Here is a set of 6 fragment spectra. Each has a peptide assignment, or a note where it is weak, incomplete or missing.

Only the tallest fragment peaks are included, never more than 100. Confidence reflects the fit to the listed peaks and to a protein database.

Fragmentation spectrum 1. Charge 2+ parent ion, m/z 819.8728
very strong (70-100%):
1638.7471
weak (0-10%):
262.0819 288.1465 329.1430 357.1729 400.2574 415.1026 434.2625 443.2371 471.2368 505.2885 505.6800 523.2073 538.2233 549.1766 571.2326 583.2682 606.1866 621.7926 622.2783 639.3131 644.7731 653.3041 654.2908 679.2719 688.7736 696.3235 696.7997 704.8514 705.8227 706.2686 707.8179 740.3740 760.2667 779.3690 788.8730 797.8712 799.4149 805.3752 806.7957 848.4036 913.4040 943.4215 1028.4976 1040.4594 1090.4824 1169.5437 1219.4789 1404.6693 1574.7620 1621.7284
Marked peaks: 434.26 = y4, 471.24 = b4, 644.77 = b11-H2O(2+), 688.77 = b12-NH3(2+), 696.32 = y6, 848.40 = y8-CH4SO, 943.42 = b8, 1040.46 = y9, 1090.48 = b9, 1404.67 = y12, 1638.75 = p
Proposed peptide: FSVHQQSEM(ox)DTSVK
How sure: 0.90
Share of listed intensity explained: 61%; Taxon: Homo sapiens; Neutral mass: 1637.731 Da; Residues the ladder does not order: F1-S2, V3-H4, Q6-E8, T11-K14

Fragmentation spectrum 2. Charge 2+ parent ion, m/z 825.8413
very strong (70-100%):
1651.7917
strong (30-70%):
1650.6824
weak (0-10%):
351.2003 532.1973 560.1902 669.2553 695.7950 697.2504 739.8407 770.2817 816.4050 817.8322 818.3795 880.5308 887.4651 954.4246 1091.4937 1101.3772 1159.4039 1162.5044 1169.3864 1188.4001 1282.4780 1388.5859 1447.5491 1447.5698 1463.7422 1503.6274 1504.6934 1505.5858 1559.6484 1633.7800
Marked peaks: 351.20 = y3, 532.20 = a4, 560.19 = b4, 669.26 = a5, 697.25 = b5, 954.42 = y8, 1091.49 = y9, 1169.39 = b9-H2O, 1282.48 = b10-H2O, 1388.59 = y11, 1447.55 = b11, 1503.63 = y12, 1650.68 = p
Proposed peptide: FDC(cam)HHC(cam)NESLFGK
How sure: 0.90
Share of listed intensity explained: 41%; Taxon: Homo sapiens; Neutral mass: 1649.668 Da; Residues the ladder does not order: C3-H4, C6-L10, G12-K13

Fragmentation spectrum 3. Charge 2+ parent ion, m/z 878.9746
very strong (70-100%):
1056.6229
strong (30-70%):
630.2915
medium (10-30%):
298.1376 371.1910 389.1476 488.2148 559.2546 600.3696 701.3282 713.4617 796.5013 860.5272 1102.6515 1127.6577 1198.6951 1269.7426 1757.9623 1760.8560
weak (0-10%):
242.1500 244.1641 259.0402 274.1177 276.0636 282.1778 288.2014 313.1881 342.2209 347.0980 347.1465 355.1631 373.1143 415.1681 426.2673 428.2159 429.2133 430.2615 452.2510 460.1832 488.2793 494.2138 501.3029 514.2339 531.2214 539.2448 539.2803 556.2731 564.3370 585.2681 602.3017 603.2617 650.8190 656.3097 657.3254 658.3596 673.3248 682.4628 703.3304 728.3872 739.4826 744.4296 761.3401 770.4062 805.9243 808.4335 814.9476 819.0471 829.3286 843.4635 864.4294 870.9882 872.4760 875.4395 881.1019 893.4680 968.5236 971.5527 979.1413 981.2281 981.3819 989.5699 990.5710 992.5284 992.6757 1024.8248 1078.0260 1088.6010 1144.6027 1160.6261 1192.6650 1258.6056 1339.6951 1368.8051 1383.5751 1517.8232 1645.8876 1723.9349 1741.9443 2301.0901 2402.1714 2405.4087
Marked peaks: 242.15 = internal VAA, 276.06 = b2, 288.20 = y2, 313.19 = internal VAAA, 389.15 = b3, 488.21 = b4, 559.25 = b5, 564.34 = y11(2+), 630.29 = b6, 682.46 = y6, 701.33 = b7, 739.48 = y7, 796.50 = y8, 1056.62 = y10, 1127.66 = y11, 1198.70 = y12, 1269.74 = y13, 1368.81 = y14
Proposed peptide: DC(cam)LVAAAPYGGPIALLR
How sure: 0.99
Share of listed intensity explained: 47%; Taxon: Homo sapiens; Neutral mass: 1755.935 Da; Residues the ladder does not order: D1-C2, P8-Y9, P12-L15, L16-R17

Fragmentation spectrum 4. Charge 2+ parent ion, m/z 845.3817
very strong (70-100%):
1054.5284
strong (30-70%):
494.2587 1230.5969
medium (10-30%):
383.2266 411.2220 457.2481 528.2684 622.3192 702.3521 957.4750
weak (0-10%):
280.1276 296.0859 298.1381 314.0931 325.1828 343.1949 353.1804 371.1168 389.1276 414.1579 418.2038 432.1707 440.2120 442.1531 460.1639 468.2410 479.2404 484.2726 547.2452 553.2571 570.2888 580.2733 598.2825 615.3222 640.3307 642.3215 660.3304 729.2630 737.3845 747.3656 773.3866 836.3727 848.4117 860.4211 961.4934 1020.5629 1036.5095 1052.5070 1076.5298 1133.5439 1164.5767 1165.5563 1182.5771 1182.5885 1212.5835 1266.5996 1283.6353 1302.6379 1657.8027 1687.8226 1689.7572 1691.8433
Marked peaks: 314.09 = b3-H2O, 371.12 = b4-H2O, 389.13 = b4, 418.20 = y3, 432.17 = a5, 442.15 = b5-H2O, 460.16 = b5, 547.25 = y4, 642.32 = y5-H2O, 660.33 = y5, 729.26 = b8, 747.37 = y6, 836.37 = p-H2O(2+), 848.41 = y7, 961.49 = y8, 1076.53 = y9, 1133.54 = y10, 1212.58 = y11-H2O, 1230.60 = y11, 1283.64 = y12-H2O, 1689.76 = p
Proposed peptide: ESDGAPGDLTSLENER
How sure: 0.99
Share of listed intensity explained: 26%; Taxon: Homo sapiens; Neutral mass: 1688.749 Da; Residues the ladder does not order: E1-G4, N14-R16

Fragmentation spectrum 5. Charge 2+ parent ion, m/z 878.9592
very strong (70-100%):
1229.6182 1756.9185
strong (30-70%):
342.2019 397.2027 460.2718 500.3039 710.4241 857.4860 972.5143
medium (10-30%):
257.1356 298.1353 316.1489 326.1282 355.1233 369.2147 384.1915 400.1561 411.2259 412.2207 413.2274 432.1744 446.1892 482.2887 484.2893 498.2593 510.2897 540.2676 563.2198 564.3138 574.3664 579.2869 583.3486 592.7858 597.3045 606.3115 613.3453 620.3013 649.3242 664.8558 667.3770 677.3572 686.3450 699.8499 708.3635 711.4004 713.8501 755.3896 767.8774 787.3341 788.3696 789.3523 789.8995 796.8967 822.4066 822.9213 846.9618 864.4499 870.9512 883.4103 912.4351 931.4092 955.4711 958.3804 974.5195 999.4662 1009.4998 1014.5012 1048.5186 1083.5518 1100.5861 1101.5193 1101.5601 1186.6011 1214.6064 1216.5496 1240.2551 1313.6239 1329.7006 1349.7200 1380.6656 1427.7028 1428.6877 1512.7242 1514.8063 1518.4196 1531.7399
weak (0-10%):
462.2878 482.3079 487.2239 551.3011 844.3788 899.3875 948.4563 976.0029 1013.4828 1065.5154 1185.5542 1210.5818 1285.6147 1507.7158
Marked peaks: 316.15 = internal LDS, 342.20 = b3, 411.23 = b4-H2O, 460.27 = y4, 510.29 = b5-H2O, 592.79 = b10(2+), 606.31 = y10-H2O(2+), 649.32 = b11(2+), 664.86 = y11(2+), 699.85 = y12-NH3(2+), 708.36 = y12(2+), 710.42 = y6, 713.85 = b12(2+), 796.90 = b14-H2O(2+), 822.41 = y14(2+), 857.49 = y7, 883.41 = b8-NH3, 955.47 = y8-NH3, 972.51 = y8, 1083.55 = y9-NH3, 1100.59 = y9, 1229.62 = y10, 1512.72 = y13-H2O, 1756.92 = p
Proposed peptide: LLDSVEQDFHLEIAK
How sure: 0.99
Share of listed intensity explained: 39%; Taxon: Homo sapiens; Neutral mass: 1755.904 Da; Residues the ladder does not order: L2-D3, I13-K15

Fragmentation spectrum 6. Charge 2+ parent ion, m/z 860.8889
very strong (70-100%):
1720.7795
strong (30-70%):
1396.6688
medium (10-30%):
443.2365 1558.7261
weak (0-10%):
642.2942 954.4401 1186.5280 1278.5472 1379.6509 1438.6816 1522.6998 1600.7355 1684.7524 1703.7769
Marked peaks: 443.24 = b4, 1278.55 = y11, 1720.78 = p
Proposed peptide: IPTMGC(cam)LDLPGEDM(ox)R
How sure: 0.55
Neutral mass: 1719.763 Da

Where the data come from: organism=Homo sapiens. Protein cleavage by trypsin. Spectra were acquired on timsTOF Pro. Note that fragments of known charge are reported as if singly charged.